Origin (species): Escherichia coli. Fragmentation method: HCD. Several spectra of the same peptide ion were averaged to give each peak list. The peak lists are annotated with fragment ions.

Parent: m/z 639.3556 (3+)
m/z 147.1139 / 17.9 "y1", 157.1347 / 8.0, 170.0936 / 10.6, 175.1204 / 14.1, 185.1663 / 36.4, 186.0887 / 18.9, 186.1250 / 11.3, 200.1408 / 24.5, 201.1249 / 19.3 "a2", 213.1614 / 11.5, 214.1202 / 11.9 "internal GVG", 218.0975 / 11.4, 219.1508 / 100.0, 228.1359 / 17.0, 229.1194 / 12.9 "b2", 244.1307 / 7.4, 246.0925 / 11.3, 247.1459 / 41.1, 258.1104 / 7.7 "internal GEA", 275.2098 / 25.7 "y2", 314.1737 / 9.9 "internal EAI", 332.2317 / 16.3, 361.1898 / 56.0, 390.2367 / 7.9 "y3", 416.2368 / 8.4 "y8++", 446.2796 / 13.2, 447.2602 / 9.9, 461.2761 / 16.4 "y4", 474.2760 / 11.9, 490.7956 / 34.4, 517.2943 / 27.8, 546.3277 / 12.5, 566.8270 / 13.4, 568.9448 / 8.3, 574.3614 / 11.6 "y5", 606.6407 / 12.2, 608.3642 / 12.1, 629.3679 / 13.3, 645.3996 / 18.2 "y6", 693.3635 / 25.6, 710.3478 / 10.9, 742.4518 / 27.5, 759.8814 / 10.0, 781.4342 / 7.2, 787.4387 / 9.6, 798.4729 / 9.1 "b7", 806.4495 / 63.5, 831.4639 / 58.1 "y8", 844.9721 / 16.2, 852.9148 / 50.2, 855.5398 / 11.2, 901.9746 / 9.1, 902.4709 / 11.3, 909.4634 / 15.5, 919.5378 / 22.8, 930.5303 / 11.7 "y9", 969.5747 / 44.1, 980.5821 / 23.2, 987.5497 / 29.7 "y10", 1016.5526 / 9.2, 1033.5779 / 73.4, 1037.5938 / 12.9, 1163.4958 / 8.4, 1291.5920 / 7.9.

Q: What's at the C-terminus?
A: K, that is, lysine.

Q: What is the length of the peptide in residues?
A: Number of residues: 18.

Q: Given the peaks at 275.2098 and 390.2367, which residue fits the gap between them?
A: Delta = 115.0269; match: aspartate (D) (residue mass 115.0269).

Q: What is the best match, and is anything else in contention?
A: VEKITLNMGVGEAIADKK
Confidence: 99%

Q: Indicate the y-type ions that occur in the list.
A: y1, y2, y3, y4, y5, y6, y8, y9 and y10.

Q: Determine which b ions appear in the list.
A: b2 and b7.

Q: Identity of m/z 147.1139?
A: m/z 147.1139 is due to y1, that is, the last residue (K), charge 1+.

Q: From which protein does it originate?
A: Large ribosomal subunit protein uL5 (rplE, P62399), residues 31 to 48.